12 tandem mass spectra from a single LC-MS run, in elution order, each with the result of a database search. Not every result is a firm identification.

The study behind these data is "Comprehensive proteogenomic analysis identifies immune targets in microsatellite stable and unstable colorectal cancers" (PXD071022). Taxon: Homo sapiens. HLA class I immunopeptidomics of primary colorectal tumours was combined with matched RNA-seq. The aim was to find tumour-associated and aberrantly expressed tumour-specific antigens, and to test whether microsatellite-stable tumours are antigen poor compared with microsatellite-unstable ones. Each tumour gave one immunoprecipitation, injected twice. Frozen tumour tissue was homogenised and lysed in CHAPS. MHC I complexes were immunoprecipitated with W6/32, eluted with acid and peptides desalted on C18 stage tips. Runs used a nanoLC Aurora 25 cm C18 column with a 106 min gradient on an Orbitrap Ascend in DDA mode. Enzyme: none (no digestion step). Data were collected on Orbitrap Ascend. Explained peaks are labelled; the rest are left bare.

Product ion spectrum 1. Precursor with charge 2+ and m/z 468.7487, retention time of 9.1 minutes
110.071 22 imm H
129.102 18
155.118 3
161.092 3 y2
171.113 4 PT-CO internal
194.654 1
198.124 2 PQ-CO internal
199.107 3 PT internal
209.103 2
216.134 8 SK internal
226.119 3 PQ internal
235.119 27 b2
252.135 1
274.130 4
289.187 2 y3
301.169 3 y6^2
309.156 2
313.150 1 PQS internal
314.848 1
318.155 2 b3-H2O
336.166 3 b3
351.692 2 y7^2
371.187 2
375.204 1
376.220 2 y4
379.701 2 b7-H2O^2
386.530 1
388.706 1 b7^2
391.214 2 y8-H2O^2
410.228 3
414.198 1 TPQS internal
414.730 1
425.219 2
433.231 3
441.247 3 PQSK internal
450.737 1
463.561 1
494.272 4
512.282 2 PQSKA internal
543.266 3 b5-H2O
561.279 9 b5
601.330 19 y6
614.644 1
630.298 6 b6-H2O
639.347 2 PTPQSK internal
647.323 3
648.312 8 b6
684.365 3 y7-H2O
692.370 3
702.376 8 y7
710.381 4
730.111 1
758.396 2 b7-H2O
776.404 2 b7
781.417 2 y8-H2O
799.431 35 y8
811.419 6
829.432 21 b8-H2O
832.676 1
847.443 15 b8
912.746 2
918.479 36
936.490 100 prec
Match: HPTPQSKAA (prob. 0.99)
Precursor error: +0.4 ppm
Species: Homo sapiens

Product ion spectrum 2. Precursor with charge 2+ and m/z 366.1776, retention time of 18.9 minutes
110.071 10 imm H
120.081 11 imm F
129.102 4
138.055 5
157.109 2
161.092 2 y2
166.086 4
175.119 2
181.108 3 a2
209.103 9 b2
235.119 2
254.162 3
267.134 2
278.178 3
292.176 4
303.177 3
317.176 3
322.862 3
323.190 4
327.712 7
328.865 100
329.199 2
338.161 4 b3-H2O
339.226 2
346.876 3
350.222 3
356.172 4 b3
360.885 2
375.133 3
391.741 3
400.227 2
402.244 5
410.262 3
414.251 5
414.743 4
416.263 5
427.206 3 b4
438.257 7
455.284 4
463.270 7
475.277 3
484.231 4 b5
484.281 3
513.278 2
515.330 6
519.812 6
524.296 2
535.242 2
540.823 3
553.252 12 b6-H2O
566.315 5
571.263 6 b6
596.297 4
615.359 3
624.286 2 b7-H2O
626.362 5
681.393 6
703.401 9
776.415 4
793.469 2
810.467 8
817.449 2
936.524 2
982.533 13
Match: HAFAGSAA (prob. 0.99)
Precursor error: +1.1 ppm
Species: Homo sapiens

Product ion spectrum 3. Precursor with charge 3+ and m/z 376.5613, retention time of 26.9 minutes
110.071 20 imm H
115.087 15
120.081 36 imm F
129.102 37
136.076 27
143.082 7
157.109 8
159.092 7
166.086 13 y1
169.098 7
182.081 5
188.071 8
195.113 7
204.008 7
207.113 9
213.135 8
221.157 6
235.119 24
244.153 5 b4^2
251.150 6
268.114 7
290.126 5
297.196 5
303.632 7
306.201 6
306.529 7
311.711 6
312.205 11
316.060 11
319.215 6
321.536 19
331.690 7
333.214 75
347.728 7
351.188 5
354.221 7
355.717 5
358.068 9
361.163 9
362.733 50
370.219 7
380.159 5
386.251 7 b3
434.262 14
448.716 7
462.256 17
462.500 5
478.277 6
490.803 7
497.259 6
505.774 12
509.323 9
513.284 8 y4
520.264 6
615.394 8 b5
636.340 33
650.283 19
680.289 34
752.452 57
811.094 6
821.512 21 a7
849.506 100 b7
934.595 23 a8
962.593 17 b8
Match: RTKTKPHLF (prob. 0.98)
Precursor error: +0.8 ppm
Species: Homo sapiens

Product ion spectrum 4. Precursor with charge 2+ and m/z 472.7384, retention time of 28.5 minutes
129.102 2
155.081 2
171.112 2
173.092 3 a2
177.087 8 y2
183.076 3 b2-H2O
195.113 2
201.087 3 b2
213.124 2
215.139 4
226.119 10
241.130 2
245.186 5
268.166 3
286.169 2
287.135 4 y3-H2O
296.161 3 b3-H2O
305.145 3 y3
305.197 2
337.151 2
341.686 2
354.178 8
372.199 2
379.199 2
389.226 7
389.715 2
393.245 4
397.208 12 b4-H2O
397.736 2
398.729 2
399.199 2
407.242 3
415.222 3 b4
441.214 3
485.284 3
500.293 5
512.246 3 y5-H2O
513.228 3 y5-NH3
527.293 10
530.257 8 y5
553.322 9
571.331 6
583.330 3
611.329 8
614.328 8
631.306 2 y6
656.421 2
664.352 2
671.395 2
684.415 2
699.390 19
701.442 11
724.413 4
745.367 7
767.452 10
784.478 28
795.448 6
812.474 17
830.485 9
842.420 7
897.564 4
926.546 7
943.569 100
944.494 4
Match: EAITPQQSA (prob. 0.90)
Precursor error: +1.2 ppm
Species: Homo sapiens

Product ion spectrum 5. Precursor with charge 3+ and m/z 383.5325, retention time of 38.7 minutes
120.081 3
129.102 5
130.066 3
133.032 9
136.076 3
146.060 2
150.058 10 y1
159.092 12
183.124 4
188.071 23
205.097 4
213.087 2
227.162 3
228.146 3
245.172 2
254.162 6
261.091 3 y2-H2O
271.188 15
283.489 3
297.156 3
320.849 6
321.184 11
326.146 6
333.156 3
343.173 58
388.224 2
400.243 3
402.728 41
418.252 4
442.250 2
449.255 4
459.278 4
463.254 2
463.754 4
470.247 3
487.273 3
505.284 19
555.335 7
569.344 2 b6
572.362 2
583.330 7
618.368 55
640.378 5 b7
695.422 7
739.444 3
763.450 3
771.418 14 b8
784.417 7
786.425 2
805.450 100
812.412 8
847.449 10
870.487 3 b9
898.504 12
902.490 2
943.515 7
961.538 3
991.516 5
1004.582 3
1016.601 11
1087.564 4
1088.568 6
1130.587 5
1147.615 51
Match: KSKPGAAMVEM (prob. 0.90)
Precursor error: +2.4 ppm
Species: Homo sapiens

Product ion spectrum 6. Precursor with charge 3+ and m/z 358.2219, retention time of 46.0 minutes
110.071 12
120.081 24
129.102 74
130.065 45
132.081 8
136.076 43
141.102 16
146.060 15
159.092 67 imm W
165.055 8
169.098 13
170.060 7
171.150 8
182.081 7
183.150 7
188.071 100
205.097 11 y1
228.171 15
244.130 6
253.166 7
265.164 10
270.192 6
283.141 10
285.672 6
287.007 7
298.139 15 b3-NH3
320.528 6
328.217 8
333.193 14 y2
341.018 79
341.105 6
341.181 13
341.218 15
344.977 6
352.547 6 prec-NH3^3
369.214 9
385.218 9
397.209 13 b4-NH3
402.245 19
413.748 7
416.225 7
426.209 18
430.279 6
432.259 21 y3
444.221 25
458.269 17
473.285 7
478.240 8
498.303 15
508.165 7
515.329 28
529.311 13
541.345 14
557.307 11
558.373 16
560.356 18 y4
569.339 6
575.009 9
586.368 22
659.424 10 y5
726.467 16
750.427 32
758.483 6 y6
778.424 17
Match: KADVVKVKW (prob. 0.99)
Precursor error: -0.2 ppm
Species: Homo sapiens

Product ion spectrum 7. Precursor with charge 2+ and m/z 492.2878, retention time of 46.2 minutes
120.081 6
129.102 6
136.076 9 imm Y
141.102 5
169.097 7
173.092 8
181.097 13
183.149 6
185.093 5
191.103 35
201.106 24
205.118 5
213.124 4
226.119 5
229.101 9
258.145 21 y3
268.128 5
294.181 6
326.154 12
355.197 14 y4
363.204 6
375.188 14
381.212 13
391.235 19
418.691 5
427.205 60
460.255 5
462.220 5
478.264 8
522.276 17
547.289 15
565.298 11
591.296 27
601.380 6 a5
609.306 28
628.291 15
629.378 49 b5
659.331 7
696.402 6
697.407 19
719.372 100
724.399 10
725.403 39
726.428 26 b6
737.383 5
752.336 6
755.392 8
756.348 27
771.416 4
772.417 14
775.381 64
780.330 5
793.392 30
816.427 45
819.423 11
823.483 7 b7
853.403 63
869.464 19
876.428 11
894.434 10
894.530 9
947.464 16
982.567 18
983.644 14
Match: YVRPLPPAA (prob. 0.90)
Precursor error: +1.1 ppm
Species: Homo sapiens
Probably mixed in: MPPPVSPSTA (2+, m/z 492.25): y2 191.103, b2 229.101, b3 326.154, y4 375.188, y5 462.220, b5 522.276, b6 609.306, y8 755.392, b8 793.392, b9 894.434

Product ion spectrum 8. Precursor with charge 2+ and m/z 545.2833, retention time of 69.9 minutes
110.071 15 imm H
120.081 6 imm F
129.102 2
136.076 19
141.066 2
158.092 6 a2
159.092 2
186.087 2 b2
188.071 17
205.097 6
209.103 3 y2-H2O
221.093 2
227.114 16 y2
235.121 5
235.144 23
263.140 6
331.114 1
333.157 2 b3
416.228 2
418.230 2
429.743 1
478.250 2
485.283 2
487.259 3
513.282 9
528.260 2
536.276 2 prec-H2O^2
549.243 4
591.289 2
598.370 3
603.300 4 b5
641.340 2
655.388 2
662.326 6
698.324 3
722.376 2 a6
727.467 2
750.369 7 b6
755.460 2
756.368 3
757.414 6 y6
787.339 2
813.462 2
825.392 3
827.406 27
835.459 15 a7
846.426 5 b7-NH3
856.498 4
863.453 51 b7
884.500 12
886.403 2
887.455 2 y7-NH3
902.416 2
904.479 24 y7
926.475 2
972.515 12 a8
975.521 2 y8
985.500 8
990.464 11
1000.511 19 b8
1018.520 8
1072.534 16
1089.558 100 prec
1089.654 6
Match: NAFNRFLHA (prob. 0.99)
Precursor error: +0.4 ppm
Species: Homo sapiens
Probably mixed in: VYADQPHIF (2+, m/z 545.27): b2 263.140, y3 416.228, y4 513.282, y5 641.340, y6 756.368, y7 827.406, y8 990.464

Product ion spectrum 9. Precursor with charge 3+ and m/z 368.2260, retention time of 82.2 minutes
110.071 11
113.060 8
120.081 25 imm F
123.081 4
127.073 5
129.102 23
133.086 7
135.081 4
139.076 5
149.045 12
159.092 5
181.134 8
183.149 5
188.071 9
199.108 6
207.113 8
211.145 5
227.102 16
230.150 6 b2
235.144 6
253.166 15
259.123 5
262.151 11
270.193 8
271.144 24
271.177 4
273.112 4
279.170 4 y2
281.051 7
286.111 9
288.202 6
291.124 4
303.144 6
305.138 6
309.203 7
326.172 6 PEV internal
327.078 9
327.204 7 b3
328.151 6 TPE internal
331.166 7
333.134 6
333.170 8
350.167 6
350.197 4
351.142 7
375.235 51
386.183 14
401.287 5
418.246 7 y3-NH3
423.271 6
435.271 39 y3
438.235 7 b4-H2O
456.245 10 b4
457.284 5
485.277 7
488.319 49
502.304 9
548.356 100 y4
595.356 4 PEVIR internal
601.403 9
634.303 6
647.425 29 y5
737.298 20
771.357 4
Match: KTPEVIRLF (prob. 0.99)
Precursor error: +1.4 ppm
Species: Homo sapiens

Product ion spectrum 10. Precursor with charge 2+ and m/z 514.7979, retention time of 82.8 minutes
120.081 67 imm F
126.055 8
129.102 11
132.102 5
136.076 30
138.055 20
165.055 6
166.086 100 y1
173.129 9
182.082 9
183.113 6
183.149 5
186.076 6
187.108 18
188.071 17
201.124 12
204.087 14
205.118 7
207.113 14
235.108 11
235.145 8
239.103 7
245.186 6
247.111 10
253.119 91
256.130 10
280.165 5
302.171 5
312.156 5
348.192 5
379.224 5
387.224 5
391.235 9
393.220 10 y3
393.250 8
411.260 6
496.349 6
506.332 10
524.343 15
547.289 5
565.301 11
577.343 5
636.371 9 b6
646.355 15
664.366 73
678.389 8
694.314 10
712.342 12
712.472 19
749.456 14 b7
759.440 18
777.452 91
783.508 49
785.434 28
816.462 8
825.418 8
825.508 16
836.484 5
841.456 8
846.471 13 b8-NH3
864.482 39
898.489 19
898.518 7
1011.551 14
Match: KTAVHVLNF (prob. 0.75)
Probably mixed in: KYVSSVLSF (2+, m/z 515.29): y2 253.119, b3 391.235, b5 565.301, b6 664.366, b7 777.452, b8 864.482

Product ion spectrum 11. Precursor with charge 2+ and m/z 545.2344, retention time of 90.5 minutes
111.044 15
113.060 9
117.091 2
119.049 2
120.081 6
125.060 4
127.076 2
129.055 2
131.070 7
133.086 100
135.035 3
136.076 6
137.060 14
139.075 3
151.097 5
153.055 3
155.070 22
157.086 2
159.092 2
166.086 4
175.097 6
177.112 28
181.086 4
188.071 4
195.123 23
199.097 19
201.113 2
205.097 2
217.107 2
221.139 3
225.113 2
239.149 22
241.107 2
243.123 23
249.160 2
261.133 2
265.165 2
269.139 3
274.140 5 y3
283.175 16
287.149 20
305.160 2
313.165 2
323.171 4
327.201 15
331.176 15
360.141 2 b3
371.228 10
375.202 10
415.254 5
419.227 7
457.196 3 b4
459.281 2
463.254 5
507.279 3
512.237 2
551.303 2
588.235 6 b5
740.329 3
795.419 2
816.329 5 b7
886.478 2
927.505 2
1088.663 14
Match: MPMPMPMPSA (prob. 0.90)
Precursor error: +1.4 ppm
Species: Homo sapiens

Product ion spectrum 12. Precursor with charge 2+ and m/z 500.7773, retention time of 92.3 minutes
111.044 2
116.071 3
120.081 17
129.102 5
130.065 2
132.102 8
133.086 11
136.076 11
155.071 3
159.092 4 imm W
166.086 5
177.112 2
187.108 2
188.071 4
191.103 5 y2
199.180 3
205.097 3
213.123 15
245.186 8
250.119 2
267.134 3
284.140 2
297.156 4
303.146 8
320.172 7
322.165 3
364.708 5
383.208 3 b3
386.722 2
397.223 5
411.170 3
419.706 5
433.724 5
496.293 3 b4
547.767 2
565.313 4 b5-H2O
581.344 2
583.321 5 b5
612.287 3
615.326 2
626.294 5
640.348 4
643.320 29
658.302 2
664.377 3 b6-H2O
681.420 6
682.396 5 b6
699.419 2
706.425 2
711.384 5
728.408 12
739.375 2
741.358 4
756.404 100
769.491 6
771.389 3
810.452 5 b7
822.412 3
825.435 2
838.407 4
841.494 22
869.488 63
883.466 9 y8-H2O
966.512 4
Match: VPWLSVQTA (prob. 0.90)
Precursor error: +1.1 ppm
Species: Homo sapiens